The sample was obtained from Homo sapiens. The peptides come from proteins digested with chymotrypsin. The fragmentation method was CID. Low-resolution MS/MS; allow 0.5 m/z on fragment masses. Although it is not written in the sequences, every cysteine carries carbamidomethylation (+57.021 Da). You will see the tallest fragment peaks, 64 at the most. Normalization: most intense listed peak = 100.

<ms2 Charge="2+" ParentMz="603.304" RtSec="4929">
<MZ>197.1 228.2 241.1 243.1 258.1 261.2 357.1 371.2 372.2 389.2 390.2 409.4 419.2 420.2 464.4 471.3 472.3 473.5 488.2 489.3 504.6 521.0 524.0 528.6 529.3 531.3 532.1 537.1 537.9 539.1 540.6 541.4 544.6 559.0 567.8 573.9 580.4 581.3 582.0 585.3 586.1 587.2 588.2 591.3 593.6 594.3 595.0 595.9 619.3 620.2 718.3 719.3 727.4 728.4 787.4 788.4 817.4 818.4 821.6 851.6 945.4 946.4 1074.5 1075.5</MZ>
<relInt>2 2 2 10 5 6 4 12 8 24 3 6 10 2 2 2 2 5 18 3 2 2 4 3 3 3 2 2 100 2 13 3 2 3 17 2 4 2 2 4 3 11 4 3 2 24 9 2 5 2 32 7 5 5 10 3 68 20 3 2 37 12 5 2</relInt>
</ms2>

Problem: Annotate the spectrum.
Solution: 537.9 b9^2 | 817.4 b7 | 945.4 b8 | 718.3 b6 | 594.3 parent-H2O^2 | 389.2 y3 | 818.4 b7 M+1 | 488.2 y4 | 946.4 b8 M+1 | 371.2 y3-H2O | 587.2 b5 | 419.2 b3 | 787.4 y7 | 243.1 y2-H2O | 719.3 b6 M+1 | 261.2 y2 | 619.3 y5 | 1074.5 b9 | 588.2 b5 M+1 | 489.3 y4 M+1 | 788.4 y7 M+1 | 390.2 y3 M+1 | 1075.5 b9 M+1 | 620.2 y5 M+1 | 420.2 b3 M+1

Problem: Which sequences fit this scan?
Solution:
  RDFPAMVQEL (prob. 99%)

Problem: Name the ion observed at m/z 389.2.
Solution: The m/z 389.2 peak is y3, meaning the last 3 residues (QEL), charge 1+.

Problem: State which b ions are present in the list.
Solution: b3, b5, b6, b7, b8 and b9.

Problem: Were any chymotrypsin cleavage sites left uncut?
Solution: None.